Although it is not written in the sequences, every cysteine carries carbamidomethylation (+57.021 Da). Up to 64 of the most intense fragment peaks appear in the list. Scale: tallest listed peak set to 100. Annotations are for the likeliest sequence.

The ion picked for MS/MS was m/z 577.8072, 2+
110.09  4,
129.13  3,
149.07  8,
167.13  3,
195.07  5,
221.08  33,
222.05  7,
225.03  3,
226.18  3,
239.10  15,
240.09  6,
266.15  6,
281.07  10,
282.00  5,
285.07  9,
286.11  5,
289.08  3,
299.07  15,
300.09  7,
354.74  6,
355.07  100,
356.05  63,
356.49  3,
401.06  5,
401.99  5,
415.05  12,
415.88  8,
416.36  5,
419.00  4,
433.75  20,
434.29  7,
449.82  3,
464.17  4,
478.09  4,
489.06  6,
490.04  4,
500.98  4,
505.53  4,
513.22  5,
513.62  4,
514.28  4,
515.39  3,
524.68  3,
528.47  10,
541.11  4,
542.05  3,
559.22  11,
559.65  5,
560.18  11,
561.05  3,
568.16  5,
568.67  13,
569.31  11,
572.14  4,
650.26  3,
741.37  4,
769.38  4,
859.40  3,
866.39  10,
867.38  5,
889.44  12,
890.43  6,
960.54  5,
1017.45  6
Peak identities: 650.26 y6, 889.44 y9 +PAA, 960.54 y10 +A, 1017.45 y11 +G, 195.07 b2 +HG, 266.15 b3 +A, 434.29 b5 +PA, 167.13 a2, 568.67 parent-H2O(2+), 890.43 y9 13C
Best candidate: HGAPAAPSPPPR
Confidence: probable
Elemental formula: C51H79N17O14 | Monoisotopic mass: 1153.5992 Da | Share of listed intensity explained: 11% | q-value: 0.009 | Protein match: TBC1 domain family member 10B (Tbc1d10b, Q8BHL3) | Neutral mass: 1153.600 Da | Order not shown by the fragments: P4-A5, P7-R12

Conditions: The sample was obtained from Mus musculus. HA immunoprecipitation, on-bead/in-solution tryptic digestion, StageTip cleanup; 50 cm EASY-Spray C18, 190 min gradient on Ultimate 3000 coupled to Orbitrap Fusion Lumos, HCD with ion trap MS2. Enzyme: trypsin. Mass spectrometer: Orbitrap Fusion Lumos. Fragmentation method: HCD. Expect fragment mass errors of up to 0.5 m/z.